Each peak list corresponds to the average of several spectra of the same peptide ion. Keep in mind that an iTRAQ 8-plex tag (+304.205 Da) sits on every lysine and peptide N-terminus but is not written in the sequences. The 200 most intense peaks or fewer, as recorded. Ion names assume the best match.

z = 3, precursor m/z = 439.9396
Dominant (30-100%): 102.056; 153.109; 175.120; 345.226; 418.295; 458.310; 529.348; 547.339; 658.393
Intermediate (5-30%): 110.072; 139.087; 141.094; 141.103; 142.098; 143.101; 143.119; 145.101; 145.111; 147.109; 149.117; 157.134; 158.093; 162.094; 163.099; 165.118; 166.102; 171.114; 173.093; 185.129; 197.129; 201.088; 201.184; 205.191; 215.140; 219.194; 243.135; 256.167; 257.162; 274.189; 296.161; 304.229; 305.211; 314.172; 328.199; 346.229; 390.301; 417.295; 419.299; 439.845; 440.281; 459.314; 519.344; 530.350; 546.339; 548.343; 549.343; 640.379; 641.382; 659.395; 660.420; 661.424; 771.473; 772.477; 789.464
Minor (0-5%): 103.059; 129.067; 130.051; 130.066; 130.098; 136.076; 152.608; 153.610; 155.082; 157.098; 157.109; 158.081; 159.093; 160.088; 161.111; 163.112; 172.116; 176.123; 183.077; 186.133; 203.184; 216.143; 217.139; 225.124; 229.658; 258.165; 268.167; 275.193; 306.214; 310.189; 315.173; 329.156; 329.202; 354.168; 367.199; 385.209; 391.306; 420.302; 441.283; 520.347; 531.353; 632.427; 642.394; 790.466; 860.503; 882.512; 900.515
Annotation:
  175.120 y1
  274.189 y2
  345.226 y3
  458.310 y4
  229.658 y4(2+)
  529.348 y5
  658.393 y6
  771.473 y7
  900.515 y8
  418.295 b1
  547.339 b2
  660.420 b3
  789.464 b4
  860.503 b5
  157.109 y1-18
  158.093 y1-17
  257.162 y2-17
  328.199 y3-17
  640.379 y6-18
  882.512 y8-18
  390.301 a1
  519.344 a2
  632.427 a3
  143.119 internal AV-28
  157.134 internal AI-28
  171.114 internal AV
  173.093 internal EA-28
  183.077 internal EA-18
  185.129 internal AI
  201.088 internal EA
  215.140 internal EI-28
  225.124 internal EI-18
  243.135 internal EI
  256.167 internal AIA
  296.161 internal IEA-18
  314.172 internal IEA
  385.209 internal EAIA
  102.056 imm. E
  305.211 intact tag
  103.059 imm. E M+1
  159.093 y1-17 M+1
  172.116 internal AV M+1
  176.123 y1 M+1
  186.133 internal AI M+1
  216.143 internal EI-28 M+1
  258.165 y2-17 M+1
  275.193 y2 M+1
  306.214 intact tag M+1
  315.173 internal IEA M+1
  329.202 y3-17 M+1
  346.229 y3 M+1
  391.306 a1 M+1
  419.299 b1 M+1
  420.302 b1 M+2
  459.314 y4 M+1
  520.347 a2 M+1
  530.350 y5 M+1
  531.353 y5 M+2
  548.343 b2 M+1
  549.343 b2 M+2
  641.382 y6-18 M+1
  642.394 y6-18 M+2
  659.395 y6 M+1
  661.424 b3 M+1
  772.477 y7 M+1
  790.466 b4 M+1
Likeliest peptide: IEIEAIAVR 65%; LEIEAIAVR 35%

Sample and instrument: Source organism: Escherichia coli. Fragmentation mode: HCD.